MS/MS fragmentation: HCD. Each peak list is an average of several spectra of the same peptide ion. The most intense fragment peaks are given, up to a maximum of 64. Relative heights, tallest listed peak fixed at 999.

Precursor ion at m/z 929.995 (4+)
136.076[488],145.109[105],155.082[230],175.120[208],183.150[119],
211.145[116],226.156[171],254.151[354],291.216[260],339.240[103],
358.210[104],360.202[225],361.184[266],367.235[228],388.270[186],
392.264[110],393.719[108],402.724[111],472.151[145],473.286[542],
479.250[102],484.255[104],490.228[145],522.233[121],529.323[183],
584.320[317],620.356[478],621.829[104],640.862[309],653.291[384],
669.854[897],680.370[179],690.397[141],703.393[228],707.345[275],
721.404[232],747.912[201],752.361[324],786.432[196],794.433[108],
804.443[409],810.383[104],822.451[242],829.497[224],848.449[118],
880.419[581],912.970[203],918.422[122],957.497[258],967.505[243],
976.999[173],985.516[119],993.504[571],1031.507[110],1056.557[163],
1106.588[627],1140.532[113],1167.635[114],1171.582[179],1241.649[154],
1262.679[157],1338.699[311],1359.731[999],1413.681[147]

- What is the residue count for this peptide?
  The peptide has 28 residues.

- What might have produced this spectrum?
  [+144.1021]-DFDK[+144.1021]YPIIVDSNEQILSLPPIINC[+57.0215]DHTK[+144.1021], 0.99

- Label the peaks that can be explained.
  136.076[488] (imm(Y)),145.109[105] (tag ion),155.082[230] (unknown),175.120[208] (unknown),183.150[119] (unknown),
211.145[116] (unknown),226.156[171] (unknown),254.151[354] (unknown),291.216[260] (y1),339.240[103] (unknown),
358.210[104] (unknown),360.202[225] (unknown),361.184[266] (unknown),367.235[228] (unknown),388.270[186] (unknown),
392.264[110] (y2),393.719[108] (unknown),402.724[111] (unknown),472.151[145] (unknown),473.286[542] (unknown),
479.250[102] (b5^2),484.255[104] (unknown),490.228[145] (unknown),522.233[121] (b3),529.323[183] (y3),
584.320[317] (b7^2),620.356[478] (unknown),621.829[104] (unknown),640.862[309] (b8^2),653.291[384] (unknown),
669.854[897] (y10^2),680.370[179] (unknown),690.397[141] (b9^2),703.393[228] (unknown),707.345[275] (unknown),
721.404[232] (unknown),747.912[201] (b10^2),752.361[324] (unknown),786.432[196] (unknown),794.433[108] (b4),
804.443[409] (unknown),810.383[104] (unknown),822.451[242] (unknown),829.497[224] (unknown),848.449[118] (b12^2),
880.419[581] (unknown),912.970[203] (b13^2),918.422[122] (y6),957.497[258] (b5),967.505[243] (unknown),
976.999[173] (b14^2),985.516[119] (unknown),993.504[571] (unknown),1031.507[110] (y7),1056.557[163] (unknown),
1106.588[627] (unknown),1140.532[113] (unknown),1167.635[114] (b7),1171.582[179] (unknown),1241.649[154] (y9),
1262.679[157] (unknown),1338.699[311] (y10),1359.731[999] (unknown),1413.681[147] (unknown)

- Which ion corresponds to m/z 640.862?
  Ion b8^2 is the peak at m/z 640.862: the first 8 residues (DFDKYPII), charge 2+.

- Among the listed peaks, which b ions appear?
  b3, b4, b5, b7, b8, b9, b10, b12, b13 and b14.

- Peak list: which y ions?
  y1, y2, y3, y6, y7, y9 and y10.